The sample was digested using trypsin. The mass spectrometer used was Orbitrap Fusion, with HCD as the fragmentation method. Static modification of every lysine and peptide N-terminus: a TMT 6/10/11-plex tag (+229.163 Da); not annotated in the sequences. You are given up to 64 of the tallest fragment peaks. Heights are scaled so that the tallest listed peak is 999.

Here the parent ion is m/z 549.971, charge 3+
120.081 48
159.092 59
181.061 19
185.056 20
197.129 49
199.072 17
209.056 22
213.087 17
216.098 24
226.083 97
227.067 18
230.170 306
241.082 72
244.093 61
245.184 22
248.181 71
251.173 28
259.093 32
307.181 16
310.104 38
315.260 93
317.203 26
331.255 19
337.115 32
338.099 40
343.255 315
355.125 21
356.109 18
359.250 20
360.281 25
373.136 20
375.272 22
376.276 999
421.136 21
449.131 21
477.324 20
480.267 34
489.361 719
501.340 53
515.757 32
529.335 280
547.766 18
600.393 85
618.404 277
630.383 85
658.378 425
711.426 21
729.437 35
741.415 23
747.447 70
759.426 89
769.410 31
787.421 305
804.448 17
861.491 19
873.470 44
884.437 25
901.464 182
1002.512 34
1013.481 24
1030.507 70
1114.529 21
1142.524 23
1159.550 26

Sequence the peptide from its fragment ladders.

The neutral mass calculated from the precursor m/z 549.971 and charge 3+ is 1646.891 Da.

y ions: C-terminus first, starting mass water plus a proton (19.018):
y1 376.276: +357.258 = K(+229.16)
y2 489.361: +113.085 = L/I
y3 618.404: +129.043 = E
y4 747.447: +129.043 = E
y5 861.491: +114.044 = N
From the final y ion to the full peptide (MH+): 786.41 = an open gap

b ladder from the N-terminus, baseline proton = 1.007:
b1 343.255: +342.248 = L/I with the terminal +229.16
b2 529.335: +186.080 = W
b3 658.378: +129.043 = E
b4 787.421: +129.043 = E
b5 901.464: +114.043 = N
b6 1030.507: +129.043 = E
b7 1159.550: +129.043 = E
MH+ minus water minus the last b ion: 470.34 = possibly K(+229.16) + L/I

The sequence assigned to this spectrum is LWEENEELK, and its computed mass is 1646.892 Da. Caveat: nothing in these steps tells L from I.

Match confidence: very high
Peaks accounted for: 159.092 (immonium W), 216.098 (internal EN-CO), 226.083 (internal EN-H2O), 230.170 (tag ion), 241.082 (internal EE-H2O), 244.093 (internal EN), 245.184 (y2++), 259.093 (internal EE), 315.260 (a1), 343.255 (b1), 355.125 (internal EEN-H2O), 359.250 (y1-NH3), 373.136 (internal EEN), 376.276 (y1), 489.361 (y2), 501.340 (a2), 529.335 (b2), 600.393 (y3-H2O), 618.404 (y3), 630.383 (a3), 658.378 (b3), 729.437 (y4-H2O), 747.447 (y4), 759.426 (a4), 769.410 (b4-H2O), 787.421 (b4), 861.491 (y5), 873.470 (a5), 884.437 (b5-NH3), 901.464 (b5), 1002.512 (a6), 1013.481 (b6-NH3), 1030.507 (b6), 1142.524 (b7-NH3), 1159.550 (b7)